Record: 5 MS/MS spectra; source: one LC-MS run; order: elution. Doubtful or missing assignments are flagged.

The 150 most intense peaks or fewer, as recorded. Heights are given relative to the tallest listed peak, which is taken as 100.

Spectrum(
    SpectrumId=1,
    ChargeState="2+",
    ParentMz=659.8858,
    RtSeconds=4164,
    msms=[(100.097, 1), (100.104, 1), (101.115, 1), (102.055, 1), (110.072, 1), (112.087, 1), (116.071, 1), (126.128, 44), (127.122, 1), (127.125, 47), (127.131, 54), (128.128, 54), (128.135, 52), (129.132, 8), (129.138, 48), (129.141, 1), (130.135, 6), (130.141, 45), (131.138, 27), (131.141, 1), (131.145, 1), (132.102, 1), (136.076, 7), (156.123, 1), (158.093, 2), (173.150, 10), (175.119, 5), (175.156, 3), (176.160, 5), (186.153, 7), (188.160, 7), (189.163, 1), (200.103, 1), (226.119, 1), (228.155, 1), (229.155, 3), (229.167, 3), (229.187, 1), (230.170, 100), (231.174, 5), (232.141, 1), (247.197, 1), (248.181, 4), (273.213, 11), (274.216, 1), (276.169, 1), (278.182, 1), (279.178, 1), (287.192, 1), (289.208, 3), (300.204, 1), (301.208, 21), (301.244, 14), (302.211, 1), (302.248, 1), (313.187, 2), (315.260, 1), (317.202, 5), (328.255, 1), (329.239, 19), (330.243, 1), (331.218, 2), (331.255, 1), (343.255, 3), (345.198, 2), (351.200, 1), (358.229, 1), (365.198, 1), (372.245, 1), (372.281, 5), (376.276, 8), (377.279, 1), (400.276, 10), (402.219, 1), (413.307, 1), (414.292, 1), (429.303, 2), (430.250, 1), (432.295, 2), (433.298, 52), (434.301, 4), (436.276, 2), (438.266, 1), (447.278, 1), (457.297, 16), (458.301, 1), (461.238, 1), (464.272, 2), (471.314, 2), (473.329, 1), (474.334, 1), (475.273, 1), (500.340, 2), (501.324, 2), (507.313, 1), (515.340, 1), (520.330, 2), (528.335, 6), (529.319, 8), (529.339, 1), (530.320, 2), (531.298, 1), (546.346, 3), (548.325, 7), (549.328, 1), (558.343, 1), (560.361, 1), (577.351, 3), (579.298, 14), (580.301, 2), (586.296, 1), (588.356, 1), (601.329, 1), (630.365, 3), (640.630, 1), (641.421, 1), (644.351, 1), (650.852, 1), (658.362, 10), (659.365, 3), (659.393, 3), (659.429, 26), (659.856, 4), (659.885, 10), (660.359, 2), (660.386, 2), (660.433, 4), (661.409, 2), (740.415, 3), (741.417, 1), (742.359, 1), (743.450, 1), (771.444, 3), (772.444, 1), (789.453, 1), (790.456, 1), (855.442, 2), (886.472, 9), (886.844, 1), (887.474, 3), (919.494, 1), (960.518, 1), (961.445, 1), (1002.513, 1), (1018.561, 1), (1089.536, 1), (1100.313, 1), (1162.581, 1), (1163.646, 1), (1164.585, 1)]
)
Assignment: [+229.1629]-ALDELDGK[+229.1629] (65%)
Fragment assignments:
  102.06 Imm-E
  126.13 reporter
  127.12 reporter
  127.13 reporter
  127.13 reporter
  128.13 reporter
  128.14 reporter
  129.13 reporter
  129.14 reporter
  129.14 reporter
  130.14 reporter
  130.14 reporter
  131.14 reporter
  131.14 reporter
  131.15 reporter
  230.17 intact tag
  231.17 intact tag iso1
  273.21 a1+
  274.22 a1+ iso1
  301.21 b1+
  302.21 b1+ iso1
  376.28 y1+
  377.28 y1+ iso1
  414.29 b2+
  433.30 y2+
  434.30 y2+ iso1
  501.32 a3+
  529.32 b3+
  530.32 b3+ iso1
  531.30 y3-NH3+
  548.33 y3+
  549.33 y3+ iso1
  659.89 precursor++
  660.39 precursor++ iso1
  743.45 a5+
  771.44 b5+
  772.44 b5+ iso1
  790.46 y5+
  886.47 b6+
  887.47 b6+ iso1
  1018.56 y7+
Probable second peptide in the scan: [+229.1629]-SFDYGSGK[+229.1629] (2+), giving b2+ 464.27, y3+ 520.33, y4+ 577.35, b3+ 579.30, y5+ 740.42, b4+ 742.36, y6+ 855.44, y7+ 1002.51

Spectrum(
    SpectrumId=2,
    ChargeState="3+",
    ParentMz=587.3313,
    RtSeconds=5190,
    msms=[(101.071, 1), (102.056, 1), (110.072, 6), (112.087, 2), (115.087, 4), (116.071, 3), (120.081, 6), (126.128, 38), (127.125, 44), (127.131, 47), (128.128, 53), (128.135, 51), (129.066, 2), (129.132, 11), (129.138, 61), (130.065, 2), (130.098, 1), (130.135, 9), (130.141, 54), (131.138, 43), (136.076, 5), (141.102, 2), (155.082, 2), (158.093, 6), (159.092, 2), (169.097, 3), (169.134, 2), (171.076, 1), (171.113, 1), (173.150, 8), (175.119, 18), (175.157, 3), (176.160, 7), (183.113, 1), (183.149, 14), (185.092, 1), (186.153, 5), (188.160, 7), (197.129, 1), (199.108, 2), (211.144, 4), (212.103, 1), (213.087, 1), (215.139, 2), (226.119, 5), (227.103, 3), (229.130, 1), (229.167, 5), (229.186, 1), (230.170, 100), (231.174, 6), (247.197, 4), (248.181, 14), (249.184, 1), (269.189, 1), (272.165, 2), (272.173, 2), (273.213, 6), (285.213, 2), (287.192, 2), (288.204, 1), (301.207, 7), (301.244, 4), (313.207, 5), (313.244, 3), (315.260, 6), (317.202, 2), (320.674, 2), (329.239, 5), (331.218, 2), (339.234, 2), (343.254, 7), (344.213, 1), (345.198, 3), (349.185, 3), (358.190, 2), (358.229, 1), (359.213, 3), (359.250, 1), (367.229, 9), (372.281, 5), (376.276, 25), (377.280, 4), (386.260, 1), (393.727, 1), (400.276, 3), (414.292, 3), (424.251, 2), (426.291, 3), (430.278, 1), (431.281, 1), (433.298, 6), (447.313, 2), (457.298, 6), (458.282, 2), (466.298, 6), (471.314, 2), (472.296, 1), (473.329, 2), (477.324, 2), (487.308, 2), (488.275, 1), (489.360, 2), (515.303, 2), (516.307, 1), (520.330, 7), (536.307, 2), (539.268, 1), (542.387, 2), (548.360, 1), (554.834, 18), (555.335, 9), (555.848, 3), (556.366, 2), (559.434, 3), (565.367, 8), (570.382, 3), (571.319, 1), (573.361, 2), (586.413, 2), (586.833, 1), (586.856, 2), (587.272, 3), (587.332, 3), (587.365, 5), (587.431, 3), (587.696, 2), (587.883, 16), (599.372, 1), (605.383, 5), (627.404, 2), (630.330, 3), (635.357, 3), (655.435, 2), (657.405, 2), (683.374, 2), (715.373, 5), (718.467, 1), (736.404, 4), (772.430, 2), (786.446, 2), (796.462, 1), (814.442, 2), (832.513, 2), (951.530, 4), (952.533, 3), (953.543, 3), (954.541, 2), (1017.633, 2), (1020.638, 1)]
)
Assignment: [+229.1629]-HGFSGVPITDSGK[+229.1629] (98%)
Fragment assignments:
  110.07 Imm-H
  120.08 Imm-F
  126.13 reporter
  127.13 reporter
  127.13 reporter
  128.13 reporter
  128.14 reporter
  129.13 reporter
  129.14 reporter
  130.14 reporter
  130.14 reporter
  131.14 reporter
  230.17 intact tag
  231.17 intact tag iso1
  320.67 b4-H2O++
  339.23 a1+
  349.19 b5-H2O++
  358.19 b5++
  359.25 y1-NH3+
  367.23 b1+
  376.28 y1+
  377.28 y1+ iso1
  424.25 b2+
  433.30 y2+
  520.33 y3+
  571.32 b3+
  587.33 precursor+++
  635.36 y4+
  715.37 b5+
  736.40 y5+
  786.45 a6+
  814.44 b6+

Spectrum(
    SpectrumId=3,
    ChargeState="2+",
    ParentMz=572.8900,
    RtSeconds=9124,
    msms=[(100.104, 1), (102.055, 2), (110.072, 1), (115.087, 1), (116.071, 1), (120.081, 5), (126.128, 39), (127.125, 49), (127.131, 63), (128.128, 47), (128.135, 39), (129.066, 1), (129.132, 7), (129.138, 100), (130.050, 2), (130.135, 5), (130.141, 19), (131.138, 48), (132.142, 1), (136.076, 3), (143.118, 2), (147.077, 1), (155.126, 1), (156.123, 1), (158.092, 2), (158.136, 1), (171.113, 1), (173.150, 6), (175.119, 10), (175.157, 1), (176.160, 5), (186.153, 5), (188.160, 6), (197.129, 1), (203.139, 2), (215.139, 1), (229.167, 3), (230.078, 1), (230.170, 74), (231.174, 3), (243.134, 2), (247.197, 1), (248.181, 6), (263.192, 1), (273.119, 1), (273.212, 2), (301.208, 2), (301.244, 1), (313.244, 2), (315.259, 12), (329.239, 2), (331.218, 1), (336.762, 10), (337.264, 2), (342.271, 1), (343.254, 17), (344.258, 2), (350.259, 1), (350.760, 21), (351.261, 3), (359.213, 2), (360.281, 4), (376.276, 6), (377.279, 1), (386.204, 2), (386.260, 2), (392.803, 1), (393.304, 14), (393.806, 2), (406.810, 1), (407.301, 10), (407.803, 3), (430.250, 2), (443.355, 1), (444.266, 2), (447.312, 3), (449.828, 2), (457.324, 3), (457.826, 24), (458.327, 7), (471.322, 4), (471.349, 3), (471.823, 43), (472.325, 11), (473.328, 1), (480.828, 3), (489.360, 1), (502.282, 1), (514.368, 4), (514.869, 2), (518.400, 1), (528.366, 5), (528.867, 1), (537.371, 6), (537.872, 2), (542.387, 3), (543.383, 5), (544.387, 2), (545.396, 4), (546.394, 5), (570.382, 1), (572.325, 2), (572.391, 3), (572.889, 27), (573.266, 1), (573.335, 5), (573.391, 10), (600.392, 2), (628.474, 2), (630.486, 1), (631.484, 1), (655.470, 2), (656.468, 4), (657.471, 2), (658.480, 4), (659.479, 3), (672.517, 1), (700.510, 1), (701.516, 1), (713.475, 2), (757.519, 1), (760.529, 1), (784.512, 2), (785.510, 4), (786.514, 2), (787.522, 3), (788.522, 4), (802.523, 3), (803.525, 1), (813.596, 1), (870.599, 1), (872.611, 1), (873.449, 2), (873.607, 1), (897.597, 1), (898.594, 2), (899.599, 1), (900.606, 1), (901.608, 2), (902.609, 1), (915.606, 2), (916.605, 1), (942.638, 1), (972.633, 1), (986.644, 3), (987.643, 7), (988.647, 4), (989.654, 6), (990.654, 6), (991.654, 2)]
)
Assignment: unknown

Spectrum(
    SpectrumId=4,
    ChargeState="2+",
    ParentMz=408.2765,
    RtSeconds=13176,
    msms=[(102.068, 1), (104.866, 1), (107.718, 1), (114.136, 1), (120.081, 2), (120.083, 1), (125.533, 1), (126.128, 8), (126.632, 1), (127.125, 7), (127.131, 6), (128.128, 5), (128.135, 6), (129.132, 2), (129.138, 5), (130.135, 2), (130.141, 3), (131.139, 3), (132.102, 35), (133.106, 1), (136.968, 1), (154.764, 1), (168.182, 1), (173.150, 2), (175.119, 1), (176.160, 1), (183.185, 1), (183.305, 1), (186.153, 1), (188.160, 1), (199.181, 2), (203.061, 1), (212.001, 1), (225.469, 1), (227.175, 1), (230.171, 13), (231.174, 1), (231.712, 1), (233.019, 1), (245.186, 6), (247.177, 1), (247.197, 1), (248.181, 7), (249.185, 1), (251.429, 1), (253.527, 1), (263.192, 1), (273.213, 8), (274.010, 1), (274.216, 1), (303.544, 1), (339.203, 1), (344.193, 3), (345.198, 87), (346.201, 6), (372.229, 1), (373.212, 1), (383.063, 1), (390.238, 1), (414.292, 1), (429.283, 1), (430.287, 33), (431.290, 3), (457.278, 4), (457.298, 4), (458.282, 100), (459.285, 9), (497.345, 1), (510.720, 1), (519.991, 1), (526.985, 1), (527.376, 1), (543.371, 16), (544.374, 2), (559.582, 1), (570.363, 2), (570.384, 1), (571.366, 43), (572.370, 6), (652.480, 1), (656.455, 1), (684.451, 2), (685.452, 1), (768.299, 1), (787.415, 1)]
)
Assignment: no peptide assigned

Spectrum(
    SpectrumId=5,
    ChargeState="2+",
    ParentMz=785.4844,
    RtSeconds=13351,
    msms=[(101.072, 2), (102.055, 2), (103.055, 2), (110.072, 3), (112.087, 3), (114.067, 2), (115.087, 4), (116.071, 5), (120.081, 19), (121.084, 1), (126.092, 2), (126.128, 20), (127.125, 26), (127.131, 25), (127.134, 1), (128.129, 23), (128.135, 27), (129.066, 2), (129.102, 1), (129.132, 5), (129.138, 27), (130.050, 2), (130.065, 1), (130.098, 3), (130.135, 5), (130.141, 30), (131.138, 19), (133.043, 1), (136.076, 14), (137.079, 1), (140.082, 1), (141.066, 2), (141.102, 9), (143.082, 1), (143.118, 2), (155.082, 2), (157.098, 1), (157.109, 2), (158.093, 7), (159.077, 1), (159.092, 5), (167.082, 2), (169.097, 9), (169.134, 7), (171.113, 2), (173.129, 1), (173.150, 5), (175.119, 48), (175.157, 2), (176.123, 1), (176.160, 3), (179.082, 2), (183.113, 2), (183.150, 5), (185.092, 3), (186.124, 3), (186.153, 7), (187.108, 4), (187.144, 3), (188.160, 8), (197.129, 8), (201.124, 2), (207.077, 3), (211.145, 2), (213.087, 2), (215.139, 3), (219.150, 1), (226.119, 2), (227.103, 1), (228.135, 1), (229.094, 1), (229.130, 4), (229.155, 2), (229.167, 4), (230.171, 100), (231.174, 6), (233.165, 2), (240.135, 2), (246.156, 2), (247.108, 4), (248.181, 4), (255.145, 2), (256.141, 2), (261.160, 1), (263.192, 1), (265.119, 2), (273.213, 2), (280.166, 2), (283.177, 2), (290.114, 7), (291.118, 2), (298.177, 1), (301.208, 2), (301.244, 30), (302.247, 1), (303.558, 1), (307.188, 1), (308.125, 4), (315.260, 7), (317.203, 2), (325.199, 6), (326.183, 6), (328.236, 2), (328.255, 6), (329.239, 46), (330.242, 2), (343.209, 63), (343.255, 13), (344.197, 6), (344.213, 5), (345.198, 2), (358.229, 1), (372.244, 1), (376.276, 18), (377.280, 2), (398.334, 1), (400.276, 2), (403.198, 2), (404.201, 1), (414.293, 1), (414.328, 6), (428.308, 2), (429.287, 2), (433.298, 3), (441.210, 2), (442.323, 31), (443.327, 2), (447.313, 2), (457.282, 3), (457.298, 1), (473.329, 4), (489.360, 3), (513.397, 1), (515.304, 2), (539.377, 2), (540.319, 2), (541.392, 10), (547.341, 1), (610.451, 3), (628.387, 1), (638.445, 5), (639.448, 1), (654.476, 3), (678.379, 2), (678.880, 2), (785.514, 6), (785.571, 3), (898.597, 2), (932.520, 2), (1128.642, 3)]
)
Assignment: [+229.1629]-VLPVFITIDPAR (90%)
Fragment assignments:
  112.09 Imm-R-NH3
  120.08 Imm-F
  121.08 Imm-F iso1
  126.13 reporter
  127.13 reporter
  127.13 reporter
  127.13 reporter
  128.13 reporter
  128.14 reporter
  129.13 reporter
  129.14 reporter
  130.14 reporter
  130.14 reporter
  131.14 reporter
  141.10 int PA-CO
  157.11 y1-H2O+
  158.09 y1-NH3+
  169.10 int PA
  169.13 int PV-CO
  175.12 y1+
  176.12 y1+ iso1
  183.15 int LP-CO
  185.09 int DP-CO
  187.14 int IT-CO
  197.13 int PV
  211.15 int LP
  213.09 int DP
  215.14 int IT
  229.13 y2-NH3+
  230.17 intact tag
  231.17 intact tag iso1
  233.17 int FI-CO
  246.16 y2+
  261.16 int FI
  301.24 a1+
  302.25 a1+ iso1
  325.20 y3-H2O+
  326.18 y3-NH3+
  329.24 b1+
  330.24 b1+ iso1
  343.21 y3+
  344.20 int PVF
  344.21 y3+ iso1
  345.20 int PVF iso1
  414.33 a2+
  441.21 y4-NH3+
  442.32 b2+
  443.33 b2+ iso1
  457.28 int LPVF
  539.38 b3+
  610.45 a4+
  638.45 b4+
  639.45 b4+ iso1
  898.60 b6+
  932.52 y8+
  1128.64 y10+

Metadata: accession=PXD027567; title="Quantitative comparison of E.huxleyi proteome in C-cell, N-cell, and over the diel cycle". Organism(s): Emiliania huxleyi. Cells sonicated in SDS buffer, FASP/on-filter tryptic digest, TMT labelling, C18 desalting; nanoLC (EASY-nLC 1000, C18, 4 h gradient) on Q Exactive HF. Proteins were cut into peptides with trypsin. Spectra were acquired by HCD fragmentation; the instrument was Q Exactive HF.